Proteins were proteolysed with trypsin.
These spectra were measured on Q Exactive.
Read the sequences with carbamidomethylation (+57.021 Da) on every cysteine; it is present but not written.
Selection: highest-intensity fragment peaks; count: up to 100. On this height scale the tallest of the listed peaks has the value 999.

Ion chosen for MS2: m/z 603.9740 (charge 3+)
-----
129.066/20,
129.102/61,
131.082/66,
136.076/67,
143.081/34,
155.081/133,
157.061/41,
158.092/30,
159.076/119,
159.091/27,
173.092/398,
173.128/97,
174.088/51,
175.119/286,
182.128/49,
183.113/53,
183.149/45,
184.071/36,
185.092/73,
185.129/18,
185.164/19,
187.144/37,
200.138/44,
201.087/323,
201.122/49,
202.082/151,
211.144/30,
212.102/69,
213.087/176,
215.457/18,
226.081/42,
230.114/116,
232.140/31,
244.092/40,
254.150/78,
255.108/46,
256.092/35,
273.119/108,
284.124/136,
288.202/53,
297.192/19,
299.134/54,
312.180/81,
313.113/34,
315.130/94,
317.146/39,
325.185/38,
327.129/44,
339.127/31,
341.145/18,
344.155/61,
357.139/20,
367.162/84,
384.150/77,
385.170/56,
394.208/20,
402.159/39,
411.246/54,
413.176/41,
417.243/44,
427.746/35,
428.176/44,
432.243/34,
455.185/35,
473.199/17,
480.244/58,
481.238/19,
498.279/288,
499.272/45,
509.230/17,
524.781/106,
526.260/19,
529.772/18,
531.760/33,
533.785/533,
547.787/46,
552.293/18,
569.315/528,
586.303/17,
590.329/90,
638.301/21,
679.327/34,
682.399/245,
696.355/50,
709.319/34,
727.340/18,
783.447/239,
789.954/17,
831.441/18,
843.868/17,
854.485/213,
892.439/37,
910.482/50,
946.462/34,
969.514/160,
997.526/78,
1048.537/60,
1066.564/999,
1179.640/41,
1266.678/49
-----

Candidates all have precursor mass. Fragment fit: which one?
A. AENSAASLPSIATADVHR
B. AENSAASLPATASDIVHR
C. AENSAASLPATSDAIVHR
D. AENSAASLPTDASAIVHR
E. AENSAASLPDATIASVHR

E, AENSAASLPDATIASVHR. Ion types: b and y; matched: 13 for A, 13 for B, 13 for C, 14 for D and 19 for E.

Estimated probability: 0.99
Fragment ions: 131.08 -> internal SA-CO; 143.08 -> internal AA; 158.09 -> y1-NH3; 159.08 -> internal SA; 173.09 -> a2; 173.13 -> internal SL-CO; 174.09 -> internal NS-CO; 175.12 -> y1; 183.11 -> internal SL-H2O; 183.15 -> internal LP-CO; 184.07 -> internal NS-H2O; 185.09 -> internal PD-CO; 185.13 -> internal IA; 201.09 -> b2; 201.12 -> internal SL; 202.08 -> internal NS; 211.14 -> internal LP; 212.10 -> internal SAA-H2O; 213.09 -> internal PD; 226.08 -> internal EN-H2O; 230.11 -> internal SAA; 244.09 -> internal EN; 255.11 -> internal NSA-H2O; 273.12 -> internal NSA; 284.12 -> internal PDA; 312.18 -> y2; 315.13 -> b3; 317.15 -> internal SAAS; 344.16 -> internal NSAA; 384.15 -> b4-H2O; 385.17 -> internal PDAT; 402.16 -> b4; 411.25 -> y3; 427.75 -> y8++; 455.19 -> b5-H2O; 473.20 -> b5; 498.28 -> y4; 524.78 -> y10-H2O++; 533.79 -> y10++; 552.29 -> y5-NH3; 569.32 -> y5; 590.33 -> y11++; 682.40 -> y6; 783.45 -> y7; 854.49 -> y8; 969.51 -> y9; 1066.56 -> y10; 1179.64 -> y11; 1266.68 -> y12